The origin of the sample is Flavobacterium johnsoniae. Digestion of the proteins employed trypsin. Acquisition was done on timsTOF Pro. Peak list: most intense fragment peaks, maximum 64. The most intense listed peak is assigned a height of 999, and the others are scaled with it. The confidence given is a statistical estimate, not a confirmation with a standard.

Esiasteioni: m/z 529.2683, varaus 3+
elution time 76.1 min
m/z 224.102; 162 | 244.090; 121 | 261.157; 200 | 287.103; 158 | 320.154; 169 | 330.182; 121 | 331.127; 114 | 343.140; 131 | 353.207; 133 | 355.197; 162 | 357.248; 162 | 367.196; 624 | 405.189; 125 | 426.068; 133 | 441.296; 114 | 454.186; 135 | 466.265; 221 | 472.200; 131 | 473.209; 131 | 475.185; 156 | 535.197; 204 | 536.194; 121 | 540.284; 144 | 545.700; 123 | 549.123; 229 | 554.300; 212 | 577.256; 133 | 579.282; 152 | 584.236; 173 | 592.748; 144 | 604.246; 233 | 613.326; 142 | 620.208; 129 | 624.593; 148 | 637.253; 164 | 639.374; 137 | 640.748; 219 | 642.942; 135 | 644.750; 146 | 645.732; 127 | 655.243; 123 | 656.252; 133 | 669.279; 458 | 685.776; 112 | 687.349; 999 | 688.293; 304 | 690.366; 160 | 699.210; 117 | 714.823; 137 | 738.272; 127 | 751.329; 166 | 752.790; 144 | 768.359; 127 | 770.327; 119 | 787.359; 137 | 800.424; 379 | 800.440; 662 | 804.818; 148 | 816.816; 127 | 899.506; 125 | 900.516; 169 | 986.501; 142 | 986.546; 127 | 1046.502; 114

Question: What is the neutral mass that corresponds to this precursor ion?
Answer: 1584.783 Da, where the mass equals 3 times (m/z − 1.00728).

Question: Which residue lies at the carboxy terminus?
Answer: That is lysine (K).

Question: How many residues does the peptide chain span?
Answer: A total of 14 residues.

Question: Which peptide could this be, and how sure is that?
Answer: AGDIDQSVIFYMVK
Confidence: high

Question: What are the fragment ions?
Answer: y4 (540.28); y5 (687.35); y6 (800.44); y7 (899.51); y8 (986.55); b3 (244.09); b5 (472.20); b10 (1046.50); b5-H2O (454.19); b7-H2O (669.28); b8-H2O (768.36)

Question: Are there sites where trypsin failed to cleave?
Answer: There are none.

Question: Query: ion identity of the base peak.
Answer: The ion observed at m/z 687.349 is y5. It represents the last 5 residues (FYMVK), charge 1+.

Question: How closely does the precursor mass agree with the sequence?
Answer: Calculated m/z: 529.2692; error: -1.7 ppm.

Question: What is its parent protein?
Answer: Acetate kinase (ackA, A5FE24), residues 238 to 251.